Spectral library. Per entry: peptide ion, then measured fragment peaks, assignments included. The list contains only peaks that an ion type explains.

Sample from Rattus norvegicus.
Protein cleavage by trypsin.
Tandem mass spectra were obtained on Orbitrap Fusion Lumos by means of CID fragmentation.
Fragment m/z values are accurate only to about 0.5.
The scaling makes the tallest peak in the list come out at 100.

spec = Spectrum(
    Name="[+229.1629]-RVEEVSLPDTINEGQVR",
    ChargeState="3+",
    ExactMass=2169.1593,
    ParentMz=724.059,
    x=[358.34, 372.43, 421.99, 459.26, 460.14, 465.41, 521.97, 555.81, 564.96, 588.17, 621.52, 628.02, 664.87, 669.59, 678.48, 685.41, 702.30, 703.33, 718.20, 792.24, 815.40, 842.56, 856.63, 911.44, 916.52, 917.53, 929.60, 930.54, 949.15, 998.56, 1014.63, 1031.54, 1042.65, 1043.67, 1128.55, 1129.57],
    relInt=[9, 10, 11, 28, 6, 50, 100, 20, 54, 9, 8, 78, 8, 18, 21, 6, 49, 15, 15, 13, 15, 12, 28, 5, 39, 22, 20, 5, 10, 7, 18, 8, 53, 23, 76, 42],
    ion=["a1", "b4(2+)", "b5(2+)", "y4", "y4 isotope", "b6(2+)", "b7(2+)", "y10-H2O(2+)", "y10(2+)", "y5", "y11(2+)", "b9(2+)", "y12(2+)", "b10-H2O(2+)", "b10(2+)", "y6-NH3", "y6", "y6 isotope", "precursor-H2O(3+)", "b12(2+)", "y7", "b5", "b13(2+)", "b6-H2O", "y8", "y8 isotope", "b6", "b6 isotope", "b15(2+)", "b16(2+)", "a7", "y9", "b7", "b7 isotope", "y10", "y10 isotope"]
)
Reliability: high, 99%